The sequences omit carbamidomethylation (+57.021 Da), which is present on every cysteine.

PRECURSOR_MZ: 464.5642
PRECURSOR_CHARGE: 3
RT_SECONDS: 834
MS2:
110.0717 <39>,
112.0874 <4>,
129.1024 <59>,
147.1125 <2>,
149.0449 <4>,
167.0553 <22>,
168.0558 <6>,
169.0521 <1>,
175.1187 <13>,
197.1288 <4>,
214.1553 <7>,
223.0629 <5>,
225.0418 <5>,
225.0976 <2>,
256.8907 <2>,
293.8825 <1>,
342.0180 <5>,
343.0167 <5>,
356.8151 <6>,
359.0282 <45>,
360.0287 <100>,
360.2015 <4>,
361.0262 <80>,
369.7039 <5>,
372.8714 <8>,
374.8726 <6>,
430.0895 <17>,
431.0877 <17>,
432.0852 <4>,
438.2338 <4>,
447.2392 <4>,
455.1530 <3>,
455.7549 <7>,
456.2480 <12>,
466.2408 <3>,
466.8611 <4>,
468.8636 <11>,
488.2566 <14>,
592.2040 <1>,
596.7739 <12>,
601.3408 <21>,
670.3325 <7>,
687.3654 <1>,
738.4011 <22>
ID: AKDDSHHLQGQR (prob. 99%)
Mods: none | Formula: C56H90N22O20 | Share of listed intensity explained: 23% | Bonds covered: 7 of 11 | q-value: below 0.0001 | Order not fixed by the main ion series: A1-K2, D3-S5, G10-Q11
Identified fragments:
ion	m/z
immonium H	110.0717
immonium R-NH3	112.0874
y1	175.1187
y3	360.2015
y6^2+	369.7039
y7^2+	438.2338
internal DDSH	455.1530
y4	488.2566
y10^2+	596.7739
y5	601.3408
y6	738.4011

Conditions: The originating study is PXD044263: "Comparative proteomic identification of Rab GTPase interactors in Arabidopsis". The origin of the sample is Arabidopsis thaliana. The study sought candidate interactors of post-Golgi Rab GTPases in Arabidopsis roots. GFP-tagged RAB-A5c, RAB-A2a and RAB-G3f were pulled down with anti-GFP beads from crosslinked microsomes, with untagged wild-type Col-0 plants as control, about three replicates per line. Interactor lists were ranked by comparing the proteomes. Conditions of this sample: strain: Col-0; material: roots; treatment: naphthyl acetic acid; dose: 5 µM; time: 3 days after treatment (17 days growth); medium: 0.3x Murashige and Skoog, 1% sucrose, liquid; extract: anti-GFP co-immunoprecipitation of crosslinked microsomes. Cleaved with trypsin. Acquired on Q Exactive.